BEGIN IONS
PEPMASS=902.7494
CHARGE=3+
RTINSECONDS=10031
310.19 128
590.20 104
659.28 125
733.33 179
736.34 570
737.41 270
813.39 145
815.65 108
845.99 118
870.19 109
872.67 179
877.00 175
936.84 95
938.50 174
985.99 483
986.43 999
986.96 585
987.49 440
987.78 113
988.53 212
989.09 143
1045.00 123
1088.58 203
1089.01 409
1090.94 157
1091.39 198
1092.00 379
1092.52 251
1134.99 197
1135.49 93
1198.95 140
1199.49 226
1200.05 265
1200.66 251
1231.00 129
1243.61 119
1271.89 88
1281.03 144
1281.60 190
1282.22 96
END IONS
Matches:
  RLDDVYGDRNLFC[Carbamidomethyl]SC[Carbamidomethyl]VPISEYQ: high
Elemental formula: C116H176N32O39S2
Calculated mass: 2705.2214 Da
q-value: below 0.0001
Protein match: Glycine dehydrogenase (decarboxylating) (gcvP, Q8XD33)
Protein positions: 936-957
Organism: Escherichia coli
Order not shown by the fragments: R1-L11, C13-C15, P17-I18
Interpreted peaks: y2 = 310.19, b11(2+) = 659.28, b12(2+) = 733.33, y6 = 736.34, y6 iso1 = 737.41, b15(2+) = 936.84, b16(2+) = 986.43, b18(2+) = 1091.39, b19(2+) = 1134.99, b20(2+) = 1199.49, b21(2+) = 1281.03

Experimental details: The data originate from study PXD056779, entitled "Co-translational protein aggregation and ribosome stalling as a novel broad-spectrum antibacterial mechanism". The biological source of the sample is Escherichia coli. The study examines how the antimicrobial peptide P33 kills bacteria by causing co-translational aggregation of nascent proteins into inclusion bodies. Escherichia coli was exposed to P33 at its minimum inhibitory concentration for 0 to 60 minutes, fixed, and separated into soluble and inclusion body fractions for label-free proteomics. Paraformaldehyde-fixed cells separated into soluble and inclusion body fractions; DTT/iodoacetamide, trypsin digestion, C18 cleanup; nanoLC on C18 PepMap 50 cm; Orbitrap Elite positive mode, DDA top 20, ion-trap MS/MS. Conditions of this sample: material: cells. The protease used was trypsin. Source instrument: LTQ Orbitrap Elite. Fragments were measured at unit resolution, so match them within 0.5 m/z.